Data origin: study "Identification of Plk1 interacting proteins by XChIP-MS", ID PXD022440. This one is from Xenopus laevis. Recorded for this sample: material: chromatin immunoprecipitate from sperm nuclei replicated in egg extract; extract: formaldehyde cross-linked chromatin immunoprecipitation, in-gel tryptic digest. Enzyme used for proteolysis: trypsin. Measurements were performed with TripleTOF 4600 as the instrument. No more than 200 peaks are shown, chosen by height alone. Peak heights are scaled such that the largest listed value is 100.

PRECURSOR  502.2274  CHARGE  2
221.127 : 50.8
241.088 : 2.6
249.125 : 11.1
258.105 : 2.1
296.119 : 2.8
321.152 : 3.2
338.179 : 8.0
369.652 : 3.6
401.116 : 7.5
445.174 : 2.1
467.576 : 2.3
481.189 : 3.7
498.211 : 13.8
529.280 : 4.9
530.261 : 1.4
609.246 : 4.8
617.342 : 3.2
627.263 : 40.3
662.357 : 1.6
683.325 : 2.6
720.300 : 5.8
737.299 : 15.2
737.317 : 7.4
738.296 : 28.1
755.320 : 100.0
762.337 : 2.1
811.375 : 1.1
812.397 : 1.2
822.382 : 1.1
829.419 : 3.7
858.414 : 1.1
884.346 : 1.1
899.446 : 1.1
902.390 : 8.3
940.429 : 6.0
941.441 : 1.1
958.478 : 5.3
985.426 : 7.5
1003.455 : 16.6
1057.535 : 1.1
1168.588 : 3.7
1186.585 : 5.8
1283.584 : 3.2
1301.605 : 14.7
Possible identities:
- TFQEC(cam)YR 0.99
Mods: carbamidomethylation on C5 | Elemental formula: C43H62N12O14S | Calculated monoisotopic mass: 1002.4229 Da | Mass error: +17.3 ppm | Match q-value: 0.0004
Explained peaks:
  338.179 y2
  498.211 y3
  627.263 y4
  755.320 y5
  902.390 y6
  249.125 b2
  321.152 y2-NH3
  481.189 y3-NH3
  609.246 y4-H2O
  737.299 y5-H2O
  738.296 y5-NH3
  369.652 y5-NH3++
  221.127 a2